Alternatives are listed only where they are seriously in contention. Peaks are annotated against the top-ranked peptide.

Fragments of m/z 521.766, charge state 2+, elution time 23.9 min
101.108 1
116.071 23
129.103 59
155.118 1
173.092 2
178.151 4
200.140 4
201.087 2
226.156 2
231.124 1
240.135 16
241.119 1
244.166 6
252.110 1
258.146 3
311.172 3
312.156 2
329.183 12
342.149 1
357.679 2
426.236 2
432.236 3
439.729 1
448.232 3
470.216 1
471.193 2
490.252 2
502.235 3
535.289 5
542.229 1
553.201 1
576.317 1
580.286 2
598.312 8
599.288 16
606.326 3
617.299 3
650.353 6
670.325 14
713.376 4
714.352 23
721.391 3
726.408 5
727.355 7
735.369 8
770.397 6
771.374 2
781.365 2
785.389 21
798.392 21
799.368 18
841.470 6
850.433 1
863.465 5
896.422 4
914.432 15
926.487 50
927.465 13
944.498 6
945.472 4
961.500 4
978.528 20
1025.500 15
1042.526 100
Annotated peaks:
m/z 116.071: y1+ +P
m/z 244.166: y2+ +K
m/z 617.299: y5+ +PM[Oxidation]E
m/z 714.352: y6+ +P
m/z 357.679: y6++
m/z 785.389: y7+ +A
m/z 914.432: y8+ +E
m/z 258.146: b2+ +KE
m/z 329.183: b3+ +A
m/z 426.236: b4+ +P
m/z 670.325: b6+ +PM[Oxidation]
m/z 799.368: b7+ +E
m/z 927.465: b8+ +K
m/z 226.156: y2-H2O+
m/z 502.235: y4-H2O+
m/z 252.110: y4-NH3++
m/z 599.288: y5-H2O+
m/z 650.353: y6-CH4SO+
m/z 721.391: y7-CH4SO+
m/z 850.433: y8-CH4SO+
m/z 896.422: y8-H2O+
m/z 240.135: b2-H2O+
m/z 241.119: b2-NH3+
m/z 311.172: b3-H2O+
m/z 312.156: b3-NH3+
m/z 606.326: b6-CH4SO+
m/z 735.369: b7-CH4SO+
m/z 863.465: b8-CH4SO+
m/z 101.108: a1+
m/z 771.374: a7+
m/z 1042.526: prec+
m/z 342.149: int PPM[Oxidation]
m/z 471.193: int PPM[Oxidation]E
Candidates: {"KEAPPM[Oxidation]EKP": "99%"}
Modified residues: oxidation on M6
Intensity explained: 57%
Bonds covered: 7 of 8
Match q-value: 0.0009
Observed mass: 1041.517 Da

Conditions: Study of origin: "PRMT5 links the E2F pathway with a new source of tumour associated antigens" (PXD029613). Species sampled: Homo sapiens. Sample details: strain: HCT116; material: colon cancer cells. Digestion protocol: none (no protease). Spectra were acquired on Orbitrap Fusion Lumos.